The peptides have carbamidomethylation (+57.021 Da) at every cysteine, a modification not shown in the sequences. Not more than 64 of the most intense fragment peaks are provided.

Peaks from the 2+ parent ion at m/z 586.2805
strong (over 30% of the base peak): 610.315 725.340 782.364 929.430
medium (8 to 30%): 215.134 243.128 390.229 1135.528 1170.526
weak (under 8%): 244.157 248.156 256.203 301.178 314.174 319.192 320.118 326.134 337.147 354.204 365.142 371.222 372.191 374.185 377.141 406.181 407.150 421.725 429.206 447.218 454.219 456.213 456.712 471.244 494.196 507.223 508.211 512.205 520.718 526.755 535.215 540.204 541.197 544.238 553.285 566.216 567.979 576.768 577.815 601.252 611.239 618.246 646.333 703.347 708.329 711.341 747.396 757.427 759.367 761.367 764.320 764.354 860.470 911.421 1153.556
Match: EIFGDGYAATK (0.99)
Elemental formula: C53H78N12O18; Calculated mass: 1170.5557 Da; Matched intensity: 75%; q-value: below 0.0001; Order not shown by the fragments: E1-I2, T10-K11
Annotation: 215.134 (a2), 243.128 (b2), 248.156 (y2), 319.192 (y3), 320.118 (int(FGD)), 372.191 (b3-H2O), 377.141 (int(FGDG)), 390.229 (y4), 407.150 (int(DGYA)), 429.206 (b4-H2O), 447.218 (b4), 456.213 (y9-H2O++), 456.712 (y9-NH3++), 544.238 (b5-H2O), 553.285 (y5), 601.252 (b6-H2O), 610.315 (y6), 708.329 (y7-NH3), 725.340 (y7), 764.320 (b7-H2O), 764.354 (y8-H2O), 782.364 (y8), 911.421 (y9-H2O), 929.430 (y9)

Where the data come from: The proteins were cleaved with trypsin.